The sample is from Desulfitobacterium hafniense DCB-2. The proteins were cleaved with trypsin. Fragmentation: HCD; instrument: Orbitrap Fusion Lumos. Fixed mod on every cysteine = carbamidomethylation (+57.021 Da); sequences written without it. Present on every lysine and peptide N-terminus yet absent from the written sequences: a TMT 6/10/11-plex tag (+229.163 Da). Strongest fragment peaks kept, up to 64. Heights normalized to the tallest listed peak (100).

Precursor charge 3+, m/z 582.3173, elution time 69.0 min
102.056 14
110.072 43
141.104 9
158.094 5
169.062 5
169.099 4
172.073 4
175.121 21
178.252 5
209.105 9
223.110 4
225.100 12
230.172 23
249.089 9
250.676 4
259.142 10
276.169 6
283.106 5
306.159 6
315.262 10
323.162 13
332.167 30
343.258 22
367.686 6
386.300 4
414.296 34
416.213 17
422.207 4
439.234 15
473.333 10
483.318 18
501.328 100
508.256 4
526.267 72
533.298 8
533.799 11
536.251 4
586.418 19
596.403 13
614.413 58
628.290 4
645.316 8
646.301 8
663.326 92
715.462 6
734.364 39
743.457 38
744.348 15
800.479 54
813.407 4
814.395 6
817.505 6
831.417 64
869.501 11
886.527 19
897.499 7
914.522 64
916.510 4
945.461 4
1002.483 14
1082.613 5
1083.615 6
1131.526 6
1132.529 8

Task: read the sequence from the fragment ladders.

Neutral precursor mass: 1743.930 Da, from m/z 582.3173 at charge 3+.

y fragments, read from the C-terminus, starting with one water and one proton (19.018):
y1 175.121: +156.103 = R
y2 276.169: +101.048 = T
y3 439.234: +163.065 = Y
y4 526.267: +87.033 = S
y5 663.326: +137.059 = H
y6 734.364: +71.038 = A
y7 831.417: +97.053 = P
y8 945.461: +114.044 = N
y9 1002.483: +57.022 = G
y10 1131.526: +129.043 = E
Step from the last y ion to MH+: 613.41 = a gap (residues unknown)

b series, N-terminal residue first, counted from a proton (1.007):
b1 343.258: +342.251 = L/I with the terminal +229.16
b2 414.296: +71.038 = A
b3 501.328: +87.032 = S
b4 614.413: +113.085 = L/I
b5 743.457: +129.044 = E
b6 800.479: +57.022 = G
b7 914.522: +114.043 = N
b9 1082.613: +168.091 = perhaps A + P (order unknown)

The peptide LASIEGNPAHSYTR is the match, with a theoretical mass of 1743.911 Da. Note that the steps do not separate L from I.

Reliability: high, 99%
Matched peaks: 102.056 = Imm-E, 110.072 = Imm-H, 141.104 = internal PA-CO, 158.094 = y1-NH3, 169.099 = internal PA, 172.073 = internal GN, 175.121 = y1, 209.105 = internal AH, 225.100 = internal HS, 230.172 = intact tag, 259.142 = y2-NH3, 276.169 = y2, 306.159 = internal PAH, 315.262 = a1, 323.162 = y5-H2O++, 332.167 = y5++, 343.258 = b1, 367.686 = y6++, 386.300 = a2, 414.296 = b2, 416.213 = y7++, 422.207 = y3-NH3, 439.234 = y3, 473.333 = a3, 483.318 = b3-H2O, 501.328 = b3, 508.256 = y4-H2O, 526.267 = y4, 586.418 = a4, 596.403 = b4-H2O, 614.413 = b4, 645.316 = y5-H2O, 646.301 = y5-NH3, 663.326 = y5, 715.462 = a5, 734.364 = y6, 743.457 = b5, 800.479 = b6, 813.407 = y7-H2O, 814.395 = y7-NH3, 831.417 = y7, 886.527 = a7, 897.499 = b7-NH3, 914.522 = b7, 945.461 = y8, 1002.483 = y9, 1082.613 = b9, 1083.615 = b9 isotope, 1131.526 = y10, 1132.529 = y10 isotope